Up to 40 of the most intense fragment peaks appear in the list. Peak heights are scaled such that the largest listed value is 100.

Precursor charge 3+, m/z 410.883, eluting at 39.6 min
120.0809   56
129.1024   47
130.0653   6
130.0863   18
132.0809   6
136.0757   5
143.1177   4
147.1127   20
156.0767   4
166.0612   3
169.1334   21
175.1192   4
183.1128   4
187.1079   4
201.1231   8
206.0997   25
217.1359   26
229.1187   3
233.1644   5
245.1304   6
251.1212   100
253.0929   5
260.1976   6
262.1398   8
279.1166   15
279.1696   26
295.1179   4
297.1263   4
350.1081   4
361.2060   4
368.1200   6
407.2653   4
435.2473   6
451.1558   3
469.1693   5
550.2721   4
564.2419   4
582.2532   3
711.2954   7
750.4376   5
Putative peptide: LDDHTLEFLK
Est. probability: 99%
Modified residues: none | Calculated mass: 1229.6292 Da | Intensity explained: 39% | Bond coverage: 6 of 9 | Species: Mus musculus | Precursor neutral mass: 1229.627 Da | Cleavage: one end was not made by the enzyme
Annotated peaks:
120.0809 → imm. F
129.1024 → y1-H2O
130.0863 → y1-NH3
147.1127 → y1
201.1231 → a2
229.1187 → b2
260.1976 → y2
368.1200 → int(DDH)
407.2653 → y3
435.2473 → y7-H2O 2+
469.1693 → int(DDHT)
550.2721 → y9-H2O 2+
564.2419 → b5-H2O
582.2532 → b5
750.4376 → y6

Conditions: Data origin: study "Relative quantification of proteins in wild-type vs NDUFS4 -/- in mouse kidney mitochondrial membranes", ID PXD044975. The sample originates from Mus musculus. Recorded for this sample: material: kidney mitochondrial membranes; genotype: Ndufs4 knockout (-/-); health: Leigh syndrome model; time: age 4-5 weeks. Peptides were produced with trypsin as the protease. Spectra from Q Exactive HF, fragmentation method HCD.